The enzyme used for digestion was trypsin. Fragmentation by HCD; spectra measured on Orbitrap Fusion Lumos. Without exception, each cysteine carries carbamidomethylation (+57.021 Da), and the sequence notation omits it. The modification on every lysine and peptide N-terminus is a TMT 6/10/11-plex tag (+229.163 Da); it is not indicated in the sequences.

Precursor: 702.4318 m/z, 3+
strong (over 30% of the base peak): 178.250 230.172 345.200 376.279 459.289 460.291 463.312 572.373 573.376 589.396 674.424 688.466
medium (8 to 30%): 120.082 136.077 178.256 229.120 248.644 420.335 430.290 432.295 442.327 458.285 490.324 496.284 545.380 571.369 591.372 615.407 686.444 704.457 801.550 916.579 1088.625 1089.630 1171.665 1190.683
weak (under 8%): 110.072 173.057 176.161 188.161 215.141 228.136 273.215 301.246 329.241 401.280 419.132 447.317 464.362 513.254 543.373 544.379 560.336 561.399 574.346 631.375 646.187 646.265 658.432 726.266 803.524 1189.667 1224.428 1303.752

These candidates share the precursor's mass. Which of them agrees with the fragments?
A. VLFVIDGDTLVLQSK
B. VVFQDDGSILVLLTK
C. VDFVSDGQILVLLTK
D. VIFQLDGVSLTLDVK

A. Matches (b and y ions) = 13 for A, 2 for B, 2 for C and 5 for D.

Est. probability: 99%
Explained peaks: y1 +K = 376.279, y2 +S = 463.312, y3 +Q = 591.372, y4 +L = 704.457, y5 +V = 803.524, b1 +V = 329.241, b2 +L = 442.327, b3 +F = 589.396, b4 +V = 688.466, b5 +I = 801.550, b6 +D = 916.579, b8 +GD = 1088.625, b9 +T = 1189.667, y3-NH3 = 574.346, y4-H2O = 686.444, b9-H2O = 1171.665, a1 = 301.246, a3 = 561.399, imm(F) = 120.082, intact tag = 230.172